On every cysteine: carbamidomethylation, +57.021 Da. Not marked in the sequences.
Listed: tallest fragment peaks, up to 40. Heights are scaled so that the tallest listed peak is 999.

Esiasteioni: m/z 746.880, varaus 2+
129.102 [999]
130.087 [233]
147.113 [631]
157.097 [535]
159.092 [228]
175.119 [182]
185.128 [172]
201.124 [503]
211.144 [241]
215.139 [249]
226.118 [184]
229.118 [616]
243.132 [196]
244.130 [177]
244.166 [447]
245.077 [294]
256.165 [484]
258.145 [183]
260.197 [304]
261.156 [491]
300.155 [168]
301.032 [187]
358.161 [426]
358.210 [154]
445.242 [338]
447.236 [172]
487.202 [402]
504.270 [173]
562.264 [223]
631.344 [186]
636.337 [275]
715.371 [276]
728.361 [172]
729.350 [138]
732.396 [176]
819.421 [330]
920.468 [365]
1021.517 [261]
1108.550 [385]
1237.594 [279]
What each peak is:
ion	m/z
a2	129.102
y1	147.113
VE internal	229.118
b2	157.097
VE-CO internal	201.124
b3	256.165
y2	244.166
y11	1108.550
y9	920.468
y4	445.242
y8	819.421
y12	1237.594
y10	1021.517
y1-NH3	130.087
y6	631.344
y7	732.396
y3	358.210
Suggested sequence: GVVESTTSTSVSNPK (prob. 99%)
Matched intensity: 56%
Backbone bonds with an ion: 12 of 14
Species: Caenorhabditis elegans
Order not shown by the fragments: G1-V2, S10-V11

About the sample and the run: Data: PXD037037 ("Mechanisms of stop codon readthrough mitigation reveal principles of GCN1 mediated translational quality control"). The study's record names Caenorhabditis elegans and Homo sapiens. Protein cleavage by trypsin. Run on Q Exactive HF, fragmented with HCD.